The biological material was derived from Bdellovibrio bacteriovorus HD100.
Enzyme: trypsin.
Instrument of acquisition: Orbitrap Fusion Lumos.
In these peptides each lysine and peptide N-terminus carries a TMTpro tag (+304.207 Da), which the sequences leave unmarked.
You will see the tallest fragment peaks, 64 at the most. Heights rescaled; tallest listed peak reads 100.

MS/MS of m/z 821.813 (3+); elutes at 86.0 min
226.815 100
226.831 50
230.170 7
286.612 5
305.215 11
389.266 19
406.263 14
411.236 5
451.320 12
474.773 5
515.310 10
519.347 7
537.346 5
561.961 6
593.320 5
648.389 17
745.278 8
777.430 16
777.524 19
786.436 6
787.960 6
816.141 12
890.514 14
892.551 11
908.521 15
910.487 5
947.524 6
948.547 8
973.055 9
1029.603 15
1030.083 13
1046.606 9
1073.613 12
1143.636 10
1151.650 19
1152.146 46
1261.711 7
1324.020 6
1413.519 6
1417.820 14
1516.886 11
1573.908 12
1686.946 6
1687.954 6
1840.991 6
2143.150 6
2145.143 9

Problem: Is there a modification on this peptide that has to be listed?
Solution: No modifications to list.

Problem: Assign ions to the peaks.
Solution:
777.524	y4
389.266	y4 2+
648.389	b3
777.430	b4
908.521	y14 2+
1029.603	y6
406.263	b1
890.514	b5
1417.820	y10
816.141	precursor-NH3 3+
1573.908	y12
305.215	whole tag
1516.886	y11
892.551	y5
515.310	y6 2+
973.055	y15 2+
1046.606	b7
519.347	b2
947.524	b6
786.436	b12 2+

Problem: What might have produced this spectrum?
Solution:
* TLEELGVGALFHDIGKR, 0.99

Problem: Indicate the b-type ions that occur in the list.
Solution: b1, b2, b3, b4, b5, b6, b7 and b12.

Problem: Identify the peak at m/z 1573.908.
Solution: The peak at m/z 1573.908 comes from y12, that is, the last 12 residues (GVGALFHDIGKR), charge 1+.

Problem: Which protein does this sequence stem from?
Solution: HD-GYP hydrolase domain containing protein (Bd2325, Q6MKR0), residues 188 to 204.